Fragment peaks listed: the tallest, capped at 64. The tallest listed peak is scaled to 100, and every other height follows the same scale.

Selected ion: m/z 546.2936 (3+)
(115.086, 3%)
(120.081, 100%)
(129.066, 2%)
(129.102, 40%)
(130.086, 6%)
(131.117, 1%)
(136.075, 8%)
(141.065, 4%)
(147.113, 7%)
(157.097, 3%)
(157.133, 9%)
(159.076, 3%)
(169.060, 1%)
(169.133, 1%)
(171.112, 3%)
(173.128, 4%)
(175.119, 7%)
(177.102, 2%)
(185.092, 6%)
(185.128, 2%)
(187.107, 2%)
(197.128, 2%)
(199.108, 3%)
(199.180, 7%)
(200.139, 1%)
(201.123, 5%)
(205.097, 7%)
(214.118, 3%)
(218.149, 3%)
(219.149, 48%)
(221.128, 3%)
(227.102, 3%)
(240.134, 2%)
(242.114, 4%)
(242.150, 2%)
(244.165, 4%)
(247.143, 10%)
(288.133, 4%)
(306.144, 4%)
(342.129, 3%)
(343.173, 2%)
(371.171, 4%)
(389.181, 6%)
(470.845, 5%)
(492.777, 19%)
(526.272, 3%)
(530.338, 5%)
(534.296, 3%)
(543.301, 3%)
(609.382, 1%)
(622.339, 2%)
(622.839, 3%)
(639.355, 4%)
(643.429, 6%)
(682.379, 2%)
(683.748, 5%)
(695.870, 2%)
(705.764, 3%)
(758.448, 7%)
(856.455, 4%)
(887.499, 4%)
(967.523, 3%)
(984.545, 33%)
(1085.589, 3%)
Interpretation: FVFGTTPEDILRNK
Estimated probability: 0.99
Modifications: none | Precursor mass error: -1.9 ppm | Cleavages seen: 9 of 13 | Order taken from the database: F1-V2, G4-T5, L11-N13
Peaks accounted for:
120.08 → Imm-F
129.10 → y1-18
130.09 → y1-17
141.07 → int(GT-18)
147.11 → y1
159.08 → int(GT)
171.11 → int(TP-28)
177.10 → int(FG-28)
199.11 → int(TP)
205.10 → int(FG)
219.15 → a2
227.10 → int(PE)
247.14 → b2
288.13 → int(FGT-18)
306.14 → int(FGT)
342.13 → int(PED)
492.78 → y8^2+
530.34 → y4
534.30 → y9-18^2+
543.30 → y9^2+
622.34 → y11^2+
622.84 → y11^2+ iso1
643.43 → y5
695.87 → y12^2+
758.45 → y6
887.50 → y7
967.52 → y8-17
984.55 → y8
1085.59 → y9

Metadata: The sample originates from Homo sapiens. The sample: clinical group: rheumatoid arthritis; material: CD14+ monocytes; method: LC-MS/MS Q Exactive. Protease: trypsin. Fragmentation was done with HCD.